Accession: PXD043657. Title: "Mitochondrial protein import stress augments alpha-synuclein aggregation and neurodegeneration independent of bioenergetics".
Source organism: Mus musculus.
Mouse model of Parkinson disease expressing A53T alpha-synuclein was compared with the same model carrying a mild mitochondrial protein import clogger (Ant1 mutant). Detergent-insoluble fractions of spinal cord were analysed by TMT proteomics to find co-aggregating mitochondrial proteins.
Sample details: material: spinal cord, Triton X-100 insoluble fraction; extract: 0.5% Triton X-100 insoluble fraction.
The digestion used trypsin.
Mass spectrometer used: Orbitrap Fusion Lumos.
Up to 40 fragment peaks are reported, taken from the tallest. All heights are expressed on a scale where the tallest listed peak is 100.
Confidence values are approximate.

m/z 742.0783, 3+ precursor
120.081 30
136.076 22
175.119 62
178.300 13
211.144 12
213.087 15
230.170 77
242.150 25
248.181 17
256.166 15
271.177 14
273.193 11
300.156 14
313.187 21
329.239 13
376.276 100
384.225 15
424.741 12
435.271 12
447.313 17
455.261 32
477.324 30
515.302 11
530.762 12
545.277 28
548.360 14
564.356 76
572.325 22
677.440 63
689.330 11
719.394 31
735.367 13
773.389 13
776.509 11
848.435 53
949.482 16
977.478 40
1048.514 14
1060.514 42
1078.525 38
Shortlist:
1. (+229.16)-VGEGFEETLGEAVISTK(+229.16) (confidence 0.50)
2. (+229.16)-VGEGFEETLGEAVLSTK(+229.16) (confidence 0.50)
These differ only by I and L, which have the same mass.
Neutral mass: 2223.213 Da
Explained peaks, taking the likeliest candidate: y1 +K(+229.16) (376.28), y2 +T (477.32), y3 +S (564.36), y4 +I (677.44), y5 +V (776.51), b1 +(+229.16)-V (329.24), b3 +GE (515.30), b4 +G (572.33), b5 +F (719.39), b6 +E (848.44), b7 +E (977.48), b8 +T (1078.53), b8-H2O (1060.51), a7 (949.48), int LGE (300.16), immonium F (120.08), cleaved tag (230.17)